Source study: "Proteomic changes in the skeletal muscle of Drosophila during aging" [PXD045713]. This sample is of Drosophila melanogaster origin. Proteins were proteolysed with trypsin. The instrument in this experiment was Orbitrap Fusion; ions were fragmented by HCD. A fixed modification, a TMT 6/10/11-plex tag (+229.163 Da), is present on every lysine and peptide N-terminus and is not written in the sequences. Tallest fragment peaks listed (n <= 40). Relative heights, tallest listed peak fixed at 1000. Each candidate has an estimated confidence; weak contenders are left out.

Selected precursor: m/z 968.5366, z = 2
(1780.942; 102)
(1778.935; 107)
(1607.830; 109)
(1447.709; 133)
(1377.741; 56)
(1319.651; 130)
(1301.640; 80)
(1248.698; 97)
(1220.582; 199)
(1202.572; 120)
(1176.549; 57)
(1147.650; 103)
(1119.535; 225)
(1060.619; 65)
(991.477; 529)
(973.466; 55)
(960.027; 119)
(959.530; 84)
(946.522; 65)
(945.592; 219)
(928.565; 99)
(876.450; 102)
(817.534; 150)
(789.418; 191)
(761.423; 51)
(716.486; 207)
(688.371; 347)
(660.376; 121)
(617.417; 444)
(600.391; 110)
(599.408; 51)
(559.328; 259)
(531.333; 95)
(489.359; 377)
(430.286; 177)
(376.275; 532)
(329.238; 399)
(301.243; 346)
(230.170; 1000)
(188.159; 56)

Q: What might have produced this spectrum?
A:
1) VTEETSDQTVQLK	0.99

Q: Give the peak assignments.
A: 230.170 = whole tag; 376.275 = y1+; 991.477 = b7+; 617.417 = y3+; 329.238 = b1+; 489.359 = y2+; 688.371 = b4+; 301.243 = a1+; 559.328 = b3+; 1119.535 = b8+; 945.592 = y6+; 716.486 = y4+; 1220.582 = b9+; 789.418 = b5+; 430.286 = b2+; 817.534 = y5+; 1447.709 = b11+; 1319.651 = b10+; 660.376 = a4+; 1202.572 = b9-H2O+; 960.027 = prec-NH3++; 600.391 = y3-NH3+; 1607.830 = y12+; 1147.650 = y8+; 876.450 = b6+; 928.565 = y6-NH3+; 1248.698 = y9+; 531.333 = a3+; 959.530 = prec-H2O++; 1301.640 = b10-H2O+; 1060.619 = y7+; 1377.741 = y10+; 973.466 = b7-H2O+; 599.408 = y3-H2O+; 761.423 = a5+

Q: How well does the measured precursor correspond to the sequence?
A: A theoretical m/z of 968.5356 puts the error at +1.0 ppm.